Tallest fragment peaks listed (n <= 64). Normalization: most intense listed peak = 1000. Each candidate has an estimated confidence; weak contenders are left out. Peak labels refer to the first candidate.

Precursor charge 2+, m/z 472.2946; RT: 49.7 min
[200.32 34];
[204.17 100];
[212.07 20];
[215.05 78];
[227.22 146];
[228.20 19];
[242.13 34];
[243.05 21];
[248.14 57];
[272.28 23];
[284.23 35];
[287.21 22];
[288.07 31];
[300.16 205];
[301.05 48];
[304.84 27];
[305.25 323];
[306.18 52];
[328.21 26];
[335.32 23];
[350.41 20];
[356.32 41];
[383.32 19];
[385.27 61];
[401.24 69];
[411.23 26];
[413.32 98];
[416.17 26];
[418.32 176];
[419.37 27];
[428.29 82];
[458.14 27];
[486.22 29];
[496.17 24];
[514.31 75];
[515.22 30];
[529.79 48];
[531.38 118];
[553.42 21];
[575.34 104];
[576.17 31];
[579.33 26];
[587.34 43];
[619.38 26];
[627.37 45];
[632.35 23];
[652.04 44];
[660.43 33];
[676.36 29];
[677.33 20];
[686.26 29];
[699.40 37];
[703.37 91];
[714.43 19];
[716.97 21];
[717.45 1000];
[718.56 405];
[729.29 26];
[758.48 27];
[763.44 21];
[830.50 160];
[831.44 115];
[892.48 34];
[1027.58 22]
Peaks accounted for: [(204.17, "y2 +GK"), (305.25, "y3 +T"), (418.32, "y4 +I"), (531.38, "y5 +I"), (660.43, "y6 +E"), (717.45, "y7 +G"), (830.50, "y8 +I"), (227.22, "b2 +LI"), (284.23, "b3 +G"), (413.32, "b4 +E"), (287.21, "y3-H2O"), (401.24, "y4-NH3"), (699.40, "y7-H2O"), (385.27, "a4"), (419.37, "y4 iso1"), (718.56, "y7 iso1")]
Proposed peptides:
* LIGEIITGK 99%
PTMs: none | Formula: C43H78N10O13 | Precursor mass error: -0.4 ppm | Explained intensity: 59% | Cleavages seen: 7 of 8 | Neutral mass: 942.575 Da | Specificity: one end was not made by the enzyme | Order taken from the database: G8-K9

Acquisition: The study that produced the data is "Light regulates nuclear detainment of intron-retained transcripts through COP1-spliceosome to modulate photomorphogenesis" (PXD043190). Biological source: Arabidopsis thaliana. The sample: genotype: DCS6 overexpression (YFP tag); treatment: immunoprecipitation bait DCS6 (YFP tag). The protein sample was treated with trypsin for digestion. The fragmentation method was HCD, and the measurements were made on Orbitrap Fusion. Fragments were measured at unit resolution, so match them within 0.5 m/z.